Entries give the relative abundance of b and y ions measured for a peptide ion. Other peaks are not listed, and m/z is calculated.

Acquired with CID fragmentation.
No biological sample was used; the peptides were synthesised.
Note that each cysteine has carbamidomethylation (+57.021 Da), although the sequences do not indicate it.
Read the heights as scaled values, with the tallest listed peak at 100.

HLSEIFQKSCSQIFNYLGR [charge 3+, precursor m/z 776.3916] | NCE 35
232.140  5.7 <y2+>
234.116  1.2 <b4++>
251.150  40.7 <b2+>
338.182  4.4 <b3+>
345.224  4.7 <y3+>
364.192  0.6 <b6++>
385.203  3.8 <y6++>
428.222  2.4 <b7++>
467.225  11.2 <b4+>
492.269  4.3 <b8++>
505.775  1.5 <y8++>
508.288  19.4 <y4+>
535.785  8.0 <b9++>
549.291  3.0 <y9++>
580.309  41.8 <b5+>
615.800  9.2 <b10++>
622.331  35.3 <y5+>
629.306  24.2 <y10++>
659.316  14.4 <b11++>
723.346  32.6 <b12++>
727.377  44.6 <b6+>
736.869  36.4 <y12++>
769.399  81.3 <y6+>
800.899  16.9 <y13++>
853.422  14.9 <b14++>
855.436  52.9 <b7+>
874.433  60.5 <y14++>
882.483  51.6 <y7+>
910.443  16.2 <b15++>
983.531  34.1 <b8+>
991.975  8.4 <b16++>
1010.542  23.8 <y8+>
1048.517  26.6 <b17++>
1070.563  3.9 <b9+>
1077.028  8.6 <b18++>
1095.554  100.0 <y18++>
1097.574  26.2 <y9+>
1230.594  0.9 <b10+>
1257.604  20.9 <y10+>
1317.626  0.6 <b11+>
1344.636  44.1 <y11+>
1445.684  1.3 <b12+>
1472.731  4.2 <y12+>
1558.768  0.6 <b13+>
1600.790  1.1 <y13+>
1747.858  0.2 <y14+>

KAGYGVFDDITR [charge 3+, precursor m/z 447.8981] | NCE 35
129.084  1.9 <b3++>
138.587  0.1 <y2++>
175.119  3.5 <y1+>
195.129  0.8 <y3++>
200.139  0.9 <b2+>
252.642  4.8 <y4++>
276.167  38.1 <y2+>
288.661  10.6 <b6++>
310.156  27.9 <y5++>
362.195  33.9 <b7++>
383.690  100.0 <y6++>
389.251  20.3 <y3+>
419.708  46.3 <b8++>
433.224  1.6 <y7++>
461.735  0.6 <y8++>
477.222  42.4 <b9++>
477.246  42.4 <b5+>
504.278  30.6 <y4+>
533.764  21.7 <b10++>
571.777  1.5 <y10++>
576.314  81.2 <b6+>
584.288  4.6 <b11++>
607.296  0.5 <y11++>
619.305  43.9 <y5+>
723.382  14.1 <b7+>
766.373  26.6 <y6+>
838.409  2.9 <b8+>
953.436  2.3 <b9+>
1066.520  0.1 <b10+>

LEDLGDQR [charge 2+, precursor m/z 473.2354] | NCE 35
175.119  2.4 <y1+>
238.117  0.3 <y4++>
243.134  30.2 <b2+>
294.659  0.4 <y5++>
303.178  46.0 <y2+>
352.172  1.4 <y6++>
358.161  27.5 <b3+>
416.693  2.1 <y7++>
418.204  6.2 <y3+>
528.266  3.5 <b5+>
588.310  16.4 <y5+>
643.293  18.7 <b6+>
703.337  100.0 <y6+>
771.352  2.3 <b7+>
832.380  5.4 <y7+>